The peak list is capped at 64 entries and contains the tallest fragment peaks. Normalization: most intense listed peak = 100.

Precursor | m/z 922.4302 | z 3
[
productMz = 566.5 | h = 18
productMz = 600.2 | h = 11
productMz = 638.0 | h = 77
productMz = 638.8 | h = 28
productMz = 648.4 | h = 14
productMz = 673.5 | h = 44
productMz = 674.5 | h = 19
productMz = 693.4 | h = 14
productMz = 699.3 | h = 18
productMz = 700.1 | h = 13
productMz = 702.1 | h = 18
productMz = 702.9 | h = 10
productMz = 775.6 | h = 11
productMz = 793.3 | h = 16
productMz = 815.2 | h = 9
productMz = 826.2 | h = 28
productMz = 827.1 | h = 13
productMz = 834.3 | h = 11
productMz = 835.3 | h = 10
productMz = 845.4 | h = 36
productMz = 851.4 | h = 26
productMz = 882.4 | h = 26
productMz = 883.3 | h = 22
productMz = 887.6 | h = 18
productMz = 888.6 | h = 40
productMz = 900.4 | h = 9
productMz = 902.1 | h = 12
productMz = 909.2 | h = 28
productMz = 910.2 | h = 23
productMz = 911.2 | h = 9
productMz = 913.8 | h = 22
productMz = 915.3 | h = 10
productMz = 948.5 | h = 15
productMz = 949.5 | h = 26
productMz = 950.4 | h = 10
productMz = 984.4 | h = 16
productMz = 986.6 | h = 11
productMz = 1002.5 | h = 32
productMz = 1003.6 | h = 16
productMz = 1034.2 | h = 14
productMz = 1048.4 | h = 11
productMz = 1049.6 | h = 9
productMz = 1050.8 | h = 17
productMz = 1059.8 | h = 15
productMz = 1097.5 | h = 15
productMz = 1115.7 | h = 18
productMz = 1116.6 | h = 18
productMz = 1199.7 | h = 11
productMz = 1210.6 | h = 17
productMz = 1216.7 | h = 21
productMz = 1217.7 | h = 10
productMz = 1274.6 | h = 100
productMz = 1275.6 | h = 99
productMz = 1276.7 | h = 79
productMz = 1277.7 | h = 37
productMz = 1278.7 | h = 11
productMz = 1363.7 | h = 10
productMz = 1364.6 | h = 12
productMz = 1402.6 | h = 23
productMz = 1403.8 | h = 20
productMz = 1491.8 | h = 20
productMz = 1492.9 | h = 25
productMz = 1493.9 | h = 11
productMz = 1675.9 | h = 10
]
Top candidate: TIPQC(cam)VTAMLTFQPEVDWEENEK
Assignment confidence: high
Mods: carbamidomethylation on C5
Formula: C121H185N29O41S2
Calculated monoisotopic mass: 2764.2724 Da
Precursor error: -1.3 ppm
Marked peaks:
y5: 648.4
y6 +W: 834.3
y7 +D: 949.5
y8 +V: 1048.4
y10 +PE: 1274.6
y10^2: 638.0
y11 +Q: 1402.6
y11^2: 702.1
y12^2 +F: 775.6
y13^2 +T: 826.2
y14^2 +L: 882.4
y17^2 +TAM: 1034.2
b6: 699.3
b9 +TAM: 1002.5
b10 +L: 1115.7
b11 +T: 1216.7
b12 +F: 1363.7
b13 +Q: 1491.8
b16^2 +PEV: 909.2
b18^2 +DW: 1059.8
b12-H2O^2: 673.5
b18-H2O^2: 1050.8
y7 M+1: 950.4
b9 M+1: 1003.6
b11 M+1: 1217.7
y10 M+1: 1275.6

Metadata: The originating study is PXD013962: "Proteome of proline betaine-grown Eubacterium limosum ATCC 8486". Source organism: Eubacterium limosum. Experimental condition: strain: ATCC 8486; material: cells; medium: defined medium with 50 mM proline betaine; treatment: growth substrate proline betaine. Proteins were digested with trypsin. Data acquired on Orbitrap Fusion. Expect fragment mass errors of up to 0.5 m/z.